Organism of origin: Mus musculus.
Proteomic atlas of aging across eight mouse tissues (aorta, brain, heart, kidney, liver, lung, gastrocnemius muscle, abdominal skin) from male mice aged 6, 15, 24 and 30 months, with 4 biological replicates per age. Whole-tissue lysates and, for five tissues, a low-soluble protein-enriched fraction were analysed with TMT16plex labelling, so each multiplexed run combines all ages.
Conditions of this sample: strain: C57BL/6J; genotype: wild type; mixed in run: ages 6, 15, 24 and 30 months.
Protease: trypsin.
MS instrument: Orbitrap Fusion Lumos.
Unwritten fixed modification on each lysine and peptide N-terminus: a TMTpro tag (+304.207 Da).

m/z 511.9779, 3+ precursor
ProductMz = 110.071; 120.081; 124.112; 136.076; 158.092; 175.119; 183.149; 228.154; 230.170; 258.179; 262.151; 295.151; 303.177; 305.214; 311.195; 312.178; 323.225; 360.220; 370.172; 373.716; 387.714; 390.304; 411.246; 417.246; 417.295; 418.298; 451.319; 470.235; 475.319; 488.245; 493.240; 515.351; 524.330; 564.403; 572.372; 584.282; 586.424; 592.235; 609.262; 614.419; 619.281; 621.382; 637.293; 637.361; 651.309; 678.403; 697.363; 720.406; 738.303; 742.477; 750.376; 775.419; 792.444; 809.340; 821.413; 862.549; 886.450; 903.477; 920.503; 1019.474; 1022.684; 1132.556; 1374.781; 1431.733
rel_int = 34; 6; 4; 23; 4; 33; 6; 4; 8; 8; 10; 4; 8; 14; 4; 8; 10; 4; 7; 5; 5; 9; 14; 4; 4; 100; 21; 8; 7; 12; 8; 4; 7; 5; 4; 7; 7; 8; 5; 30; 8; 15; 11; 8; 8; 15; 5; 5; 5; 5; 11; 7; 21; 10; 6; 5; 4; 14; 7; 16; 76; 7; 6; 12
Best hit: LPVQNGPIVHR, probability 99%
Share of listed intensity explained: 47%
Cleavages seen: 10 of 10
Species: Mus musculus
Order taken from the database: none
Fragment matches: 418.30 b1 | 110.07 Imm-H | 175.12 y1 | 614.42 b3 | 792.44 y7 | 621.38 y5 | 678.40 y6 | 411.25 y3 | 903.48 y8-NH3 | 305.21 tag ion | 390.30 a1 | 312.18 y2 | 920.50 y8 | 775.42 y7-NH3 | 524.33 y4 | 586.42 a3 | 742.48 b4 | 158.09 y1-NH3 | 311.20 y5 2+ | 515.35 b2 | 295.15 y2-NH3